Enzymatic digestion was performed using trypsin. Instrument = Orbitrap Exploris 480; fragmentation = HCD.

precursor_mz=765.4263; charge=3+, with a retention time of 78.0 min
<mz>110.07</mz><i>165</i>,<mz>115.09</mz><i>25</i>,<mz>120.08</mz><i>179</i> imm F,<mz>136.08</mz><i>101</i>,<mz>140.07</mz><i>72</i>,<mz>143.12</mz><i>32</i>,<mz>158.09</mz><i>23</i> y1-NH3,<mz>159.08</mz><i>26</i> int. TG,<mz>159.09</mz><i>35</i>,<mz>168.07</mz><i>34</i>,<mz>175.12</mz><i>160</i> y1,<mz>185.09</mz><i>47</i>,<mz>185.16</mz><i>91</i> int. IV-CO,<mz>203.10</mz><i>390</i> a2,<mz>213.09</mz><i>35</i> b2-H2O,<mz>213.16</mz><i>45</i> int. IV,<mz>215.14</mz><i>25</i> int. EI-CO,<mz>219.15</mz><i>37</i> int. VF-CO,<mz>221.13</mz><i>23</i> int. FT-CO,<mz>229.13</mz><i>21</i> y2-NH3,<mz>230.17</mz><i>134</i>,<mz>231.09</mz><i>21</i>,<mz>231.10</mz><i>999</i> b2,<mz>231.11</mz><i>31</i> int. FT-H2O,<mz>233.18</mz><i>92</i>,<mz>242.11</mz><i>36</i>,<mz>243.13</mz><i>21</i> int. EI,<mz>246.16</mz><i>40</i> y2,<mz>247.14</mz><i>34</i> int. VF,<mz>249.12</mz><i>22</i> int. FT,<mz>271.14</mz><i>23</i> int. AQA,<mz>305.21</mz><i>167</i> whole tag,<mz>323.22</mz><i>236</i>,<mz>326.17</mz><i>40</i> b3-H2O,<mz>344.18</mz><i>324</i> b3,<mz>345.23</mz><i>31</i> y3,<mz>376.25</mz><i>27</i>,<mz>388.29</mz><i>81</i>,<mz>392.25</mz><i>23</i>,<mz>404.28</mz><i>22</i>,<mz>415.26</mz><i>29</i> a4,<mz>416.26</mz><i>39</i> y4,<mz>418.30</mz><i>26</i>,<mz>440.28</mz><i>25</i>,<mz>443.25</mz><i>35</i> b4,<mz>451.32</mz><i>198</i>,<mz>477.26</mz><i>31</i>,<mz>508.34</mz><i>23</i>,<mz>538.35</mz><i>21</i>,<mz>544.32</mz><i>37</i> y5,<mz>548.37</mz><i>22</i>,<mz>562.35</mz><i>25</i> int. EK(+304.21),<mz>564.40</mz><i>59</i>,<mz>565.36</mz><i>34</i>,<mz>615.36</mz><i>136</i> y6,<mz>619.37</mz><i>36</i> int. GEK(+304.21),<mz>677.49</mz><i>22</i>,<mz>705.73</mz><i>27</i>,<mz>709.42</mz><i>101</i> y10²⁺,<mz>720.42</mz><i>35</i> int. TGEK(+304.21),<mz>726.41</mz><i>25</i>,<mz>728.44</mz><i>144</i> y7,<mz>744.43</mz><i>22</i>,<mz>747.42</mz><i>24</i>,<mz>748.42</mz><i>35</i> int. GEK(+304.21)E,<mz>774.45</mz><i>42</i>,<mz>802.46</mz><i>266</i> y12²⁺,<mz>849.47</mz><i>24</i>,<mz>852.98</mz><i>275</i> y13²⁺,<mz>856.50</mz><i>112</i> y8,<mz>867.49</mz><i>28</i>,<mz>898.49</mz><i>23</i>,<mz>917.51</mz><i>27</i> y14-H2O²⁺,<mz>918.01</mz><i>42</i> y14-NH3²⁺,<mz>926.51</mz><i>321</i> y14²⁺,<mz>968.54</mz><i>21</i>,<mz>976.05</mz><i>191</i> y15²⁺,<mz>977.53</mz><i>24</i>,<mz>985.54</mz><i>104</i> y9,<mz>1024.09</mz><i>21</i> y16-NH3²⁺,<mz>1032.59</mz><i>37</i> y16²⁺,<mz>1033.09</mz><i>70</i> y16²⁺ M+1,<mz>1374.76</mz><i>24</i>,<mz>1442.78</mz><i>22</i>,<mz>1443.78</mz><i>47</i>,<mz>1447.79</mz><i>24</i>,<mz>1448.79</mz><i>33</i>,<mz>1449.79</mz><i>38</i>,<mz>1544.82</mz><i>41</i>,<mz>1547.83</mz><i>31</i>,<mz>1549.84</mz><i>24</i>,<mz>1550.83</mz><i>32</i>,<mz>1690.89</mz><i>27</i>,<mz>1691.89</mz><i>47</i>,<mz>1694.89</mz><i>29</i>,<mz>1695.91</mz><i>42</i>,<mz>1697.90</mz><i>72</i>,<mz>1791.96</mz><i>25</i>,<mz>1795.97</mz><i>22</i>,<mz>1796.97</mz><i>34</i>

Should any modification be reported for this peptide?
Yes, it has a TMTpro tag on K9.

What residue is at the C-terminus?
R = arginine.

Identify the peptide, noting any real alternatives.
TEIVFTGEK(+304.21)EQLAQAVAR 99%

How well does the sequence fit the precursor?
That is an error of -1.4 ppm, since the calculated m/z is 765.4274.

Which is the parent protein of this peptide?
Vigilin (HDLBP, Q00341), residues 266 to 283.

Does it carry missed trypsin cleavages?
1 found, after K9.